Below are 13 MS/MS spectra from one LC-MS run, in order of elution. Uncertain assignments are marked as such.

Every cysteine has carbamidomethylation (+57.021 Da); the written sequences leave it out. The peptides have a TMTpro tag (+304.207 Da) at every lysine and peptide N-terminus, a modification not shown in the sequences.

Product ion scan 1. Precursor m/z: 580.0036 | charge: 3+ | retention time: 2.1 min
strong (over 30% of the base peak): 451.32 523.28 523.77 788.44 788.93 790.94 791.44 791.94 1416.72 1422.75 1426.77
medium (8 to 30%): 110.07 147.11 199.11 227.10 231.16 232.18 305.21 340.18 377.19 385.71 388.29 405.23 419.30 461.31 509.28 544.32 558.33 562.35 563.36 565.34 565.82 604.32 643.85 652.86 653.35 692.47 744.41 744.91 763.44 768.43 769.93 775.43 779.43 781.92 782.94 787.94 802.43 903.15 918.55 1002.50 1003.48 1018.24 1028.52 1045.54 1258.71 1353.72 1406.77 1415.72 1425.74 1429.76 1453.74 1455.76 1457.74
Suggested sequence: RCPTPEIQK picked at isotope +1 (confidence 0.90)
Calculated monoisotopic mass: 1735.9900 Da; Organism: Homo sapiens
Peak annotations: y1+ 451.32, y3+ 692.47, y5+ 918.55, b1+ 461.31, b1++ 231.16, b6+ 1045.54, b6++ 523.28, b8++ 643.85, y2-NH3+ 562.35, b2-NH3+ 604.32, b4-NH3+ 802.43, b6-NH3+ 1028.52, whole tag 305.21, b6++ 13C 523.77, y2-NH3+ 13C 563.36

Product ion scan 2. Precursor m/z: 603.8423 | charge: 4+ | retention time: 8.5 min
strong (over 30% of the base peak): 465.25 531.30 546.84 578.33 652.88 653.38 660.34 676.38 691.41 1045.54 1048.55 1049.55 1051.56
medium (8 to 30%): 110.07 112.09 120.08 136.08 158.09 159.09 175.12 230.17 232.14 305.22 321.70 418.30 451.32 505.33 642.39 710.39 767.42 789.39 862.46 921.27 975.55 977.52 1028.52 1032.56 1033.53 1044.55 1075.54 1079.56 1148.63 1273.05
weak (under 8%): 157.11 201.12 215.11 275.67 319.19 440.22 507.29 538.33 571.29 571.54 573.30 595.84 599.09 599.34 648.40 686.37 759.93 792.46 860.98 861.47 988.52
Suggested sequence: CILTTVDPDTGVIDRK picked at isotope +1 (confidence 0.99)
Calculated monoisotopic mass: 2410.3387 Da; Organism: Homo sapiens
Peak annotations: y1+ 451.32, y7++ 546.84, y9++ 652.88, y10++ 710.39, y11++ 759.93, y13++ 860.98, b1+ 465.25, b2+ 578.33, b3+ 691.41, b4+ 792.46, y7-NH3++ 538.33, y8-NH3++ 595.84, prec-H2O++++ 599.09, prec-NH3++++ 599.34, imm R-NH3 112.09, whole tag 305.22, y9++ 13C 653.38

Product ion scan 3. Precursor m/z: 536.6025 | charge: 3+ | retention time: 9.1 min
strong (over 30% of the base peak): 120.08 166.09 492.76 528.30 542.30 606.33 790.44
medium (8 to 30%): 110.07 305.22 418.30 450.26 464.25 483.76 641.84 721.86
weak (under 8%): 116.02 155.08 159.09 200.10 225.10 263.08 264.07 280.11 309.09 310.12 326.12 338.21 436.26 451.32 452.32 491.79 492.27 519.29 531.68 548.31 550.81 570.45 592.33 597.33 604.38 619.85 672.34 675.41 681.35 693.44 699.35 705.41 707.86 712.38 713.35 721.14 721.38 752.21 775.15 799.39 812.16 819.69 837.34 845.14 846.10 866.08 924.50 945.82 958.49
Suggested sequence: LWADHGVQACF (confidence 0.99)
Calculated monoisotopic mass: 1606.7887 Da; Organism: Homo sapiens; Termini: one end was not made by the enzyme
Peak annotations: y1+ 166.09, y2+ 326.12, b1+ 418.30, b2+ 604.38, b3+ 675.41, b4+ 790.44, b5++ 464.25, b6++ 492.76, b7++ 542.30, b8++ 606.33, b9++ 641.84, b10++ 721.86, b6-H2O++ 483.76, b8-H2O++ 597.33, b10-NH3++ 713.35, int. QA 200.10, int. DHG 310.12, imm H 110.07, imm F 120.08, imm W 159.09, whole tag 305.22

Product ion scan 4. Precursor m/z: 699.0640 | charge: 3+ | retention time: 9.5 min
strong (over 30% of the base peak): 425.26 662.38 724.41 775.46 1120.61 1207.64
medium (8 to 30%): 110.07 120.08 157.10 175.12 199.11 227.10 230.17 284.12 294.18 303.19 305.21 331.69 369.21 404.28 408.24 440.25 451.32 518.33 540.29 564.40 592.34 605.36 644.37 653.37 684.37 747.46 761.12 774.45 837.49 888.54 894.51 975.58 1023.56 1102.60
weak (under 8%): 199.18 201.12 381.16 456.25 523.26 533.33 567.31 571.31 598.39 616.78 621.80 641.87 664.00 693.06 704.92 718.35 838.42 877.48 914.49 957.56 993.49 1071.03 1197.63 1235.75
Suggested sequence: VNSGLISPEGLAIDHIR (confidence 0.99)
Calculated monoisotopic mass: 2094.1758 Da; Organism: Homo sapiens; Termini: one end was not made by the enzyme
Peak annotations: y1+ 175.12, y3+ 425.26, y4+ 540.29, y5+ 653.37, y6+ 724.41, y7+ 837.49, y8+ 894.51, y9+ 1023.56, y10+ 1120.61, y11+ 1207.64, b1+ 404.28, b2+ 518.33, b3+ 605.36, b4+ 662.38, b5+ 775.46, b6+ 888.54, b7+ 975.58, y3-NH3+ 408.24, y4-NH3+ 523.26, y8-NH3+ 877.48, y10-H2O+ 1102.60, b4-H2O+ 644.37, b7-H2O+ 957.56, a5+ 747.46, prec-H2O+++ 693.06, int. PE-CO 199.11, int. IS 201.12, int. PE 227.10, int. PEG 284.12, imm H 110.07, whole tag 305.21

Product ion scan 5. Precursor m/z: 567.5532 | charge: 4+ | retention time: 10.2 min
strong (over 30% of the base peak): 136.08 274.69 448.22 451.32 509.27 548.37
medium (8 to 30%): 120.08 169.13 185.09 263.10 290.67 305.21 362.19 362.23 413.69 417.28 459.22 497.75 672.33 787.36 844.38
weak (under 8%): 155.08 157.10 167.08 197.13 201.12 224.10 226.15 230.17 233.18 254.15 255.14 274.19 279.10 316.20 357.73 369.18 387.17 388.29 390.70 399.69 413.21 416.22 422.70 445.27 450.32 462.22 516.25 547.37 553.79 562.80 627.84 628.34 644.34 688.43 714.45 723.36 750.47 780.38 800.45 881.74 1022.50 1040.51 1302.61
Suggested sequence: GM[Oxidation]YDGPVFDLTTTPK picked at isotope +1 (confidence 0.99)
Calculated monoisotopic mass: 2265.1848 Da; Organism: Homo sapiens
Peak annotations: y1+ 451.32, y2+ 548.37, y2++ 274.69, y4+ 750.47, b1+ 362.23, b2+ 509.27, b3+ 672.33, b4+ 787.36, b5+ 844.38, b7+ 1040.51, b2-CH4SO+ 445.27, b4-CH4SO+ 723.36, b5-CH4SO+ 780.38, b7-H2O+ 1022.50, a3+ 644.34, prec-H2O++++ 562.80, int. GP 155.08, int. PV-CO 169.13, int. PV 197.13, int. GPV 254.15, int. FD 263.10, int. YD 279.10, int. DGPV 369.18, int. PVFD 459.22, imm F 120.08, imm Y 136.08, whole tag 305.21

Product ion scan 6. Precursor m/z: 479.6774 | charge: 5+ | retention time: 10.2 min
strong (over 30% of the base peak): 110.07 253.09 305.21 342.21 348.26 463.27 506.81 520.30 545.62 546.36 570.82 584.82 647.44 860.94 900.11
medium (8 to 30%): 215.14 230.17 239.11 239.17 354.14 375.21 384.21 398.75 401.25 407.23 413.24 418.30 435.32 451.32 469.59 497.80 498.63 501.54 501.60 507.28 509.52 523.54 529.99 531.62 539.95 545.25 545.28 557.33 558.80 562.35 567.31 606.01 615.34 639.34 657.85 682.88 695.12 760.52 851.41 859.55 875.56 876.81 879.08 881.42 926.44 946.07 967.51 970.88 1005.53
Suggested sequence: LQHLENELTHDIIT[Dehydrated]K (confidence 0.90)
Calculated monoisotopic mass: 2393.3564 Da; Organism: Homo sapiens
Peak annotations: y1+ 451.32, y3+ 647.44, y4+ 760.52, y5+ 875.56, y6++ 506.81, y7++ 557.33, b1+ 418.30, b2+ 546.36, b3++ 342.21, b4++ 398.75, b5++ 463.27, b6++ 520.30, b7++ 584.82, b10+++ 507.28, b11+++ 545.62, y6-H2O++ 497.80, b9-H2O++ 682.88, int. TH 239.11, int. HD 253.09, int. THD 354.14, imm H 110.07, whole tag 305.21

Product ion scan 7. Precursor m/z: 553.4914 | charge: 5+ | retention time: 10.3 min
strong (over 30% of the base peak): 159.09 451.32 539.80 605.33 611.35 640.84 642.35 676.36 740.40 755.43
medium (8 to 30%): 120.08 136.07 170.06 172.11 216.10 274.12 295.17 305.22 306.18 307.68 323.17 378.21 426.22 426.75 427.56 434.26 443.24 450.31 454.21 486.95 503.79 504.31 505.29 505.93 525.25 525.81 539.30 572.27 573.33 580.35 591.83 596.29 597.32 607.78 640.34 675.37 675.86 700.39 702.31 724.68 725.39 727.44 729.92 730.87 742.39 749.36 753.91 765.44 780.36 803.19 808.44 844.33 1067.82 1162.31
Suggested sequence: EAHLPPGAMAAVGLSWEECK picked at isotope +2 (confidence 0.99)
Calculated monoisotopic mass: 2760.4224 Da; Organism: Homo sapiens
Peak annotations: y1+ 451.32, y2+ 611.35, y2++ 306.18, y3+ 740.40, b1+ 434.26, b2+ 505.29, b3+ 642.35, b4+ 755.43, b5++ 426.75, b7++ 503.79, b8++ 539.30, b10++ 640.34, b11++ 675.86, b12++ 725.39, b13++ 753.91, y4-H2O++ 426.22, a4+ 727.44, int. SW 274.12, int. PPGA 323.17, int. PPGAM 454.21, int. PPGAMA 525.25, imm W 159.09, whole tag 305.22, b8++ 13C 539.80, b10++ 13C 640.84, b11++ 13C 676.36

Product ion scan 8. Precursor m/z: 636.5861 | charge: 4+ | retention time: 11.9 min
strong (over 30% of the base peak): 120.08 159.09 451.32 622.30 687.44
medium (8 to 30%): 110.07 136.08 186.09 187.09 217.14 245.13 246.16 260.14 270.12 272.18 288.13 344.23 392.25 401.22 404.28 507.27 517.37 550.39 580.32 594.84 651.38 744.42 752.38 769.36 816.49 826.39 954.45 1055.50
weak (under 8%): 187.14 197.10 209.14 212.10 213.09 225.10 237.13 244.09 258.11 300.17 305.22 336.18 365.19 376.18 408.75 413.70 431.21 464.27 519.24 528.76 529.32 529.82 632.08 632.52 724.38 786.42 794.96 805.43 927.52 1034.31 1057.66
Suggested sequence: SDDFGQTWIMIQEHVK picked at isotope +1 (confidence 0.99)
Calculated monoisotopic mass: 2541.3183 Da; Organism: Homo sapiens
Peak annotations: y1+ 451.32, y2+ 550.39, y3+ 687.44, y3++ 344.23, y4+ 816.49, y4++ 408.75, y6++ 529.32, y7++ 594.84, y8++ 651.38, y9++ 744.42, y10++ 794.96, b1+ 392.25, b2+ 507.27, b3+ 622.30, b4+ 769.36, b5+ 826.39, b6+ 954.45, b7+ 1055.50, y5-NH3+ 927.52, y5-NH3++ 464.27, y10-NH3++ 786.42, prec-NH3++++ 632.08, int. GQ 186.09, int. HV-CO 209.14, int. IM-CO 217.14, int. HV 237.13, int. IM 245.13, int. QE 258.11, int. TW-CO 260.14, int. TW-H2O 270.12, int. WI-CO 272.18, int. TW 288.13, int. WI 300.17, int. TWI 401.22, int. WIM 431.21, imm H 110.07, imm F 120.08, imm W 159.09, whole tag 305.22, y6++ 13C 529.82

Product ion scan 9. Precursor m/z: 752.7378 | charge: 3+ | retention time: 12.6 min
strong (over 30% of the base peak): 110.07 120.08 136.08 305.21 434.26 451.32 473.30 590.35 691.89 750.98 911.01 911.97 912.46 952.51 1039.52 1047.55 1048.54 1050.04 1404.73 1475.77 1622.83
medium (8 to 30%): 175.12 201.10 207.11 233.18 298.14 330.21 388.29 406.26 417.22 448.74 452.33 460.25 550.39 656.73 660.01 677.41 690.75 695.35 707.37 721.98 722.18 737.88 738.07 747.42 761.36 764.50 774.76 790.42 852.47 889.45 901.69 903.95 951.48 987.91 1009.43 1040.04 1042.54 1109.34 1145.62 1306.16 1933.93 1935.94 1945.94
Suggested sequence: not identified

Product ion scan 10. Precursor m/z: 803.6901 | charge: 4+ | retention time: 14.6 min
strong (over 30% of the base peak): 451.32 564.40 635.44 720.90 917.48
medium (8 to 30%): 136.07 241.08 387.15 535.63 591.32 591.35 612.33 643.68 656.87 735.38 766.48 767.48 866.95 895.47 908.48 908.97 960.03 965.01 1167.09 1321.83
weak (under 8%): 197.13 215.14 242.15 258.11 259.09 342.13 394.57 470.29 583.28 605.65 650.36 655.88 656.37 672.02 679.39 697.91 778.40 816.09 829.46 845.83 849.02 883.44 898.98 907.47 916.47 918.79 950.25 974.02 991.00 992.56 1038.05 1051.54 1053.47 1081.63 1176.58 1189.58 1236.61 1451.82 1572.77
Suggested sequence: KSDLEMQYETLQEELMALK (confidence 0.99)
Calculated monoisotopic mass: 3210.7338 Da; Organism: Homo sapiens; Termini: one end was not made by the enzyme
Peak annotations: y1+ 451.32, y2+ 564.40, y3+ 635.44, y4+ 766.48, b3++ 470.29, b5++ 591.35, b6++ 656.87, b7++ 720.90, b9++ 866.95, b10++ 917.48, b11++ 974.02, b12++ 1038.05, b14++ 1167.09, b10-H2O++ 908.48, b11-H2O++ 965.01, int. TL-H2O 197.13, int. TL 215.14, int. EE-H2O 241.08, int. LQ 242.15, int. QE 258.11, int. EE 259.09, int. QEE 387.15, imm Y 136.07, b10-H2O++ 13C 908.97

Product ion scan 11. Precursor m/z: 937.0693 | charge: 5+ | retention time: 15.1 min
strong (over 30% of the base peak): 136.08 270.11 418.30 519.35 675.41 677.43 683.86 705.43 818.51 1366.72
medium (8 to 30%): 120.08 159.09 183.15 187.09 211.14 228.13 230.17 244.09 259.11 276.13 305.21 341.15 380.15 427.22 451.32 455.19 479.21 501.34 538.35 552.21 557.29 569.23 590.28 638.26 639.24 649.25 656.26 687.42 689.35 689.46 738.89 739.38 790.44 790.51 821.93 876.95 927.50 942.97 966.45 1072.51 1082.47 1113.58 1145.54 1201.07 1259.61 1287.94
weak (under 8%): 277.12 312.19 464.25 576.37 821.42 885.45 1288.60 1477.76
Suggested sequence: LTWIPGDANNSPITDYVVQFEEDQFQPGVWHDHSK picked at isotope +3 (confidence 0.85)
Calculated monoisotopic mass: 4677.3062 Da; Organism: Homo sapiens
Peak annotations: y1+ 451.32, y2+ 538.35, y3+ 675.41, y4+ 790.44, y5+ 927.50, y5++ 464.25, y6+ 1113.58, y6++ 557.29, y9+ 1366.72, y9++ 683.86, y11++ 821.42, y12++ 885.45, y13++ 942.97, y16++ 1145.54, b1+ 418.30, b2+ 519.35, b3+ 705.43, b4+ 818.51, y10-H2O++ 738.89, y10-NH3++ 739.38, y12-NH3++ 876.95, y17-NH3++ 1201.07, b2-H2O+ 501.34, b3-H2O+ 687.42, a3+ 677.43, a4+ 790.51, int. IP-CO 183.15, int. IP 211.14, int. VQ 228.13, int. DQ 244.09, int. FE-H2O 259.11, int. PGD 270.11, int. QF 276.13, int. FE 277.12, int. PIT 312.19, int. PGDA 341.15, int. TDY 380.15, int. PITD 427.22, int. PGDAN 455.19, int. TDYV 479.21, int. PGDANN 569.23, int. PITDY 590.28, int. PITDYV 689.35, imm F 120.08, imm Y 136.08, imm W 159.09, whole tag 305.21, y11++ 13C 821.93

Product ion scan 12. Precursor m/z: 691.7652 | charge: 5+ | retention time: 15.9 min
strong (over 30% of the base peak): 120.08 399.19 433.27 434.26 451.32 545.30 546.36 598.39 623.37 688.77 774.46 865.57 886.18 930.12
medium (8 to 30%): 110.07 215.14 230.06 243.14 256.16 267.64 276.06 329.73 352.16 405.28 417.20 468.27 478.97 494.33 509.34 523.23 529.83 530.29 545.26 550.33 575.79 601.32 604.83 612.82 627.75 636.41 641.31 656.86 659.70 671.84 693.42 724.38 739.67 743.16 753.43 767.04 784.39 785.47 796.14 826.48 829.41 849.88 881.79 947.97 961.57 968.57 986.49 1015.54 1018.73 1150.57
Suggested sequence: QLLDCDTPSVDLEMIDVHVLADAFK picked at isotope +2 (confidence 0.90)
Calculated monoisotopic mass: 3451.7864 Da; Organism: Homo sapiens
Peak annotations: y1+ 451.32, y2+ 598.39, y6+ 968.57, b1+ 433.27, b2+ 546.36, b4+ 774.46, b7+ 1150.57, a1+ 405.28, int. DVH 352.16, int. PSVD 399.19, int. PSVDLE 641.31, imm H 110.07, imm F 120.08

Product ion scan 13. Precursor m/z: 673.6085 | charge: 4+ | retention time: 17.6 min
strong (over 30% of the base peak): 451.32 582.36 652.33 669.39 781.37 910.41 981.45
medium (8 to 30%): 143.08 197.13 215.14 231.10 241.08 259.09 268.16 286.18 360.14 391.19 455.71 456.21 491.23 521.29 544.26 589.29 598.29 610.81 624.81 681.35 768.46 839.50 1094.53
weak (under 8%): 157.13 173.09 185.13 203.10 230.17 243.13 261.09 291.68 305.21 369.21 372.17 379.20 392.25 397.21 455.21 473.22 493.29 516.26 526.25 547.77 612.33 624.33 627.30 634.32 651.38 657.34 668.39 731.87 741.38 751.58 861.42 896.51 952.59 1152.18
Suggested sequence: SEMEEALTAITEELAVSMK picked at isotope +1 (confidence 0.99)
Calculated monoisotopic mass: 2689.4051 Da; Organism: Homo sapiens
Peak annotations: y1+ 451.32, y2+ 582.36, y2++ 291.68, y3+ 669.39, y4+ 768.46, y5+ 839.50, y6+ 952.59, b2+ 521.29, b3+ 652.33, b4+ 781.37, b5+ 910.41, b6+ 981.45, b7+ 1094.53, y3-H2O+ 651.38, b3-H2O+ 634.32, a2+ 493.29, a3+ 624.33, int. AL-CO 157.13, int. TA 173.09, int. AL 185.13, int. LT-H2O 197.13, int. TE-CO 203.10, int. LT 215.14, int. TE 231.10, int. EE-H2O 241.08, int. EL 243.13, int. EE 259.09, int. EM 261.09, int. ALT-H2O 268.16, int. ALT 286.18, int. TEE 360.14, int. EEL 372.17, int. ITEE 473.22, whole tag 305.21

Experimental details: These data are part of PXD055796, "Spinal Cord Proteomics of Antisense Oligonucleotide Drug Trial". In terms of species, the sample is from Homo sapiens. The sample: run type: fraction series; material: spinal cord tissue; extract: high-pH reversed-phase peptide fraction; fraction: 87. The protease used was trypsin. Instrument: Orbitrap Astral (fragmentation by HCD).